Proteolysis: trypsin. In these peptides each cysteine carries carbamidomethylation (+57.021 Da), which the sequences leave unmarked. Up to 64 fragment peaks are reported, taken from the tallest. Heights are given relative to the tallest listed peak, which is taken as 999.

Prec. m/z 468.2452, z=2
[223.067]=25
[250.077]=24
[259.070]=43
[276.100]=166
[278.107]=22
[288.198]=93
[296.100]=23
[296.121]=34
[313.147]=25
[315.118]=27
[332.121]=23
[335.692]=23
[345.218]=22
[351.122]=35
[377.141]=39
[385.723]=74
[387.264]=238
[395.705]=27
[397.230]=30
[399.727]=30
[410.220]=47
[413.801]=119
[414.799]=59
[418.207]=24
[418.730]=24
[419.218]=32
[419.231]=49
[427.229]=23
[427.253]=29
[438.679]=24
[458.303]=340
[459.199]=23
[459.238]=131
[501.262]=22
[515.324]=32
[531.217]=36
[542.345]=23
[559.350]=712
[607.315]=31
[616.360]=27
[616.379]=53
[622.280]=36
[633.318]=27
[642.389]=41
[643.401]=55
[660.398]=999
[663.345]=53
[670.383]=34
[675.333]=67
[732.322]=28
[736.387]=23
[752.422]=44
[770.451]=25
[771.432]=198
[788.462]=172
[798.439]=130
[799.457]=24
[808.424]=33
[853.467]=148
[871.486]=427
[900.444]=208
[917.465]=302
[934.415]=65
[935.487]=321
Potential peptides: {"M(ox)QTTAVIR": 0.99}
Elemental formula: C38H70N12O13S | Monoisotopic mass: 934.4906 Da | Precursor mass error: -15.8 ppm | Backbone bonds with an ion: 6 of 7 | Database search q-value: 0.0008 | Order not shown by the fragments: I7-R8
Labelled peaks:
ion	m/z
b2-NH3	259.07
b2	276.10
y2	288.20
b3-CH4SO	313.15
b3	377.14
y7-H2O++	385.72
y3	387.26
y4	458.30
prec-H2O++	459.24
b5-H2O	531.22
y5	559.35
y6-H2O	642.39
y6	660.40
y7-H2O	770.45
y7-NH3	771.43
y7	788.46
prec	935.49